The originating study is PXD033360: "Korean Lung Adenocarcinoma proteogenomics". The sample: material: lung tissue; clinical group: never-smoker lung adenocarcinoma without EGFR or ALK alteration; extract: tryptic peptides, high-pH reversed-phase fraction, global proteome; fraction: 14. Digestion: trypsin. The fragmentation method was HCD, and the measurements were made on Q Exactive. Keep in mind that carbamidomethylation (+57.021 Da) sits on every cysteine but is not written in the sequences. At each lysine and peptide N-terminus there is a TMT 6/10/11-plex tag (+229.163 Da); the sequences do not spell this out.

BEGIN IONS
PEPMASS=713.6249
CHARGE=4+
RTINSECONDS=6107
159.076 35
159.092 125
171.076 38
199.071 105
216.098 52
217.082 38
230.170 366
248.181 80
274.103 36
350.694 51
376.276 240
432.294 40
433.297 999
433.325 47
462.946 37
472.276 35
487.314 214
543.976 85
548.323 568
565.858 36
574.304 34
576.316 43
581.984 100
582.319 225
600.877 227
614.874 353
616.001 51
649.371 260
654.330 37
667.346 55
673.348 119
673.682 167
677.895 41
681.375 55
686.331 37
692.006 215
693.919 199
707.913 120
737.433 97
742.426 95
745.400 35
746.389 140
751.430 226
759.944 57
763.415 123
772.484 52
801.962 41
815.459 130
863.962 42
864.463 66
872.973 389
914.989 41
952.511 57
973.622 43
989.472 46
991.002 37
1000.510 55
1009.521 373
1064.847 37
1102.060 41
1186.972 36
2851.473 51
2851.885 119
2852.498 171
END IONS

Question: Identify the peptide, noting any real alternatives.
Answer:
1. RKTEPSAWSQDTGDANTN[+0.9840]GK [0.99]

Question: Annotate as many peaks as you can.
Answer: 376.28 -> y(1), 433.30 -> y(2), 548.32 -> y(3), 649.37 -> y(4), 763.42 -> y(5), 973.62 -> b(4), 487.31 -> b(4)++, 614.87 -> b(7)++, 707.91 -> b(8)++, 472.28 -> b(8)+++, 751.43 -> b(9)++, 815.46 -> b(10)++, 543.98 -> b(10)+++, 872.97 -> b(11)++, 582.32 -> b(11)+++, 616.00 -> b(12)+++, 1009.52 -> b(14)++, 673.35 -> b(14)+++, 1102.06 -> b(16)++, 745.40 -> y(5)-H2O, 746.39 -> y(5)-NH3, 989.47 -> y(8)-NH3, 742.43 -> b(9)-H2O++, 863.96 -> b(11)-H2O++, 864.46 -> b(11)-NH3++, 914.99 -> b(12)-NH3++, 1000.51 -> b(14)-H2O++, 2851.47 -> precursor, 159.08 -> int. SA, 199.07 -> int. DT-H2O, 216.10 -> int. SQ, 217.08 -> int. DT, 274.10 -> int. DTG, 159.09 -> immonium W, 230.17 -> whole tag, 673.68 -> b(14)+++ isotope

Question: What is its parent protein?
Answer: Protein LYRIC (MTDH, Q86UE4), residues 315 to 334.

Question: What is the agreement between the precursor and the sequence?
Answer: The computed m/z is 713.6252; the error is therefore -0.4 ppm.

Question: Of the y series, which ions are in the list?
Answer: y1, y2, y3, y4 and y5.

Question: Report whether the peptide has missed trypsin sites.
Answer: 2 altogether: after R1 and K2.